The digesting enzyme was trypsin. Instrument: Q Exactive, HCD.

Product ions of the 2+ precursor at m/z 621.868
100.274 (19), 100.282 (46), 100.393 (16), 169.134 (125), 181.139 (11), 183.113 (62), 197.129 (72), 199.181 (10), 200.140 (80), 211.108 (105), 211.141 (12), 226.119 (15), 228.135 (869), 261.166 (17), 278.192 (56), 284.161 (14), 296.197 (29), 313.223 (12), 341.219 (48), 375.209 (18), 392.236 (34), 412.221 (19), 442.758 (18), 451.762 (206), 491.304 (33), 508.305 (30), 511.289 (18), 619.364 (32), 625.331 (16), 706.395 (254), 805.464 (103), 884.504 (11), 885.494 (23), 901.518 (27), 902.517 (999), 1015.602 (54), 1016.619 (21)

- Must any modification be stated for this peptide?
  Yes. Present: a heavy SILAC label on R11.

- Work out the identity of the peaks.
  169.134 = internal-PV-CO, 181.139 = y1, 197.129 = internal-PV, 200.140 = a2, 211.108 = b2-NH3, 228.135 = b2, 261.166 = y2-NH3, 278.192 = y2, 284.161 = internal-PVS, 313.223 = a3, 341.219 = b3, 375.209 = y3-NH3, 392.236 = y3, 412.221 = internal-PVSQ, 442.758 = y8-H2O++, 451.762 = y8++, 491.304 = y4, 508.305 = y9++, 511.289 = internal-PVSQV, 619.364 = y5, 625.331 = internal-PVSQVN, 706.395 = y6, 805.464 = y7, 884.504 = y8-H2O, 885.494 = y8-NH3, 902.517 = y8, 1015.602 = y9

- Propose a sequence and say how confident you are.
  LNIPVSQVNPR[Label:13C(6)]
Probability: 99%

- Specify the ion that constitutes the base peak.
  m/z 902.517: y8, the last 8 residues (PVSQVNPR), charge 1+.

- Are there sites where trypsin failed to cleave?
  Zero missed sites.

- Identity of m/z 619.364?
  The peak at m/z 619.364 is the ion y5, which here means the last 5 residues (QVNPR), charge 1+.

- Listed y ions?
  y1, y2, y3, y4, y5, y6, y7, y8 and y9.